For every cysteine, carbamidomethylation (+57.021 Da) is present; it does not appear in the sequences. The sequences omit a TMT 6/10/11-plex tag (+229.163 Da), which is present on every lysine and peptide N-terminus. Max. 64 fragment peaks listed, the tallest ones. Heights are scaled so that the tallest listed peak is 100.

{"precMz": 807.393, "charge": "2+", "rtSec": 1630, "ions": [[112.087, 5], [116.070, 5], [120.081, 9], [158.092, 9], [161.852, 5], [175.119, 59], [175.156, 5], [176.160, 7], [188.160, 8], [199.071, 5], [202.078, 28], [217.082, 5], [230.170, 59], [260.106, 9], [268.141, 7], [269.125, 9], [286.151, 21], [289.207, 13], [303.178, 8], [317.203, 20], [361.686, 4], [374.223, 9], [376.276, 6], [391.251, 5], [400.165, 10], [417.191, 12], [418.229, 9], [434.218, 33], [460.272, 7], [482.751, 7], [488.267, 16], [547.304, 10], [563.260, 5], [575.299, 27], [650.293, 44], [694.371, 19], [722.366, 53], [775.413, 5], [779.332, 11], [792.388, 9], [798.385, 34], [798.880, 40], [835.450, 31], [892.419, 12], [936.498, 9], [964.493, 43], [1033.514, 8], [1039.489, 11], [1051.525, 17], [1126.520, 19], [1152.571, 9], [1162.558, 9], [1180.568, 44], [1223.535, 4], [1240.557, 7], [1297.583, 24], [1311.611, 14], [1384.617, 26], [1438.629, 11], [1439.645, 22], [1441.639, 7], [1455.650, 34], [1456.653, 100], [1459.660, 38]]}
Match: SGNSFLESEMQR
Estimated probability: 0.99
Also possible: none
Modifications: only the fixed ones; Calculated monoisotopic mass: 1612.7718 Da; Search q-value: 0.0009; Neutral mass: 1612.771 Da; Residues the ladder does not order: none
Labelled peaks: 112.087 imm(R-NH3), 120.081 imm(F), 158.092 y1-NH3, 175.119 y1, 199.071 ES-H2O internal, 217.082 ES internal, 230.170 intact tag, 260.106 MQ internal, 286.151 y2-NH3, 289.207 a1, 303.178 y2, 317.203 b1, 374.223 b2, 417.191 y3-NH3, 434.218 y3, 460.272 a3, 488.267 b3, 547.304 a4, 563.260 y4, 575.299 b4, 650.293 y5, 694.371 a5, 722.366 b5, 779.332 y6, 798.385 precursor-H2O++, 798.880 precursor-NH3++, 835.450 b6, 892.419 y7, 936.498 a7, 964.493 b7, 1033.514 b8-H2O, 1039.489 y8, 1051.525 b8, 1126.520 y9, 1152.571 a9, 1162.558 b9-H2O, 1180.568 b9, 1223.535 y10-NH3, 1240.557 y10, 1297.583 y11, 1311.611 b10

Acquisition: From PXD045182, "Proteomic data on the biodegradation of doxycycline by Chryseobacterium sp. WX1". The sample material stems from Chryseobacterium sp. P567. Cells lysed in 8 M urea/1% SDS with sonication, BCA quantified, reduced, alkylated, digested; peptides TMT-labelled, pooled, fractionated by high-pH C18 UPLC; fractions analysed on Orbitrap Exploris 480. Protein cleavage by trypsin. Acquired on Orbitrap Exploris 480 with HCD.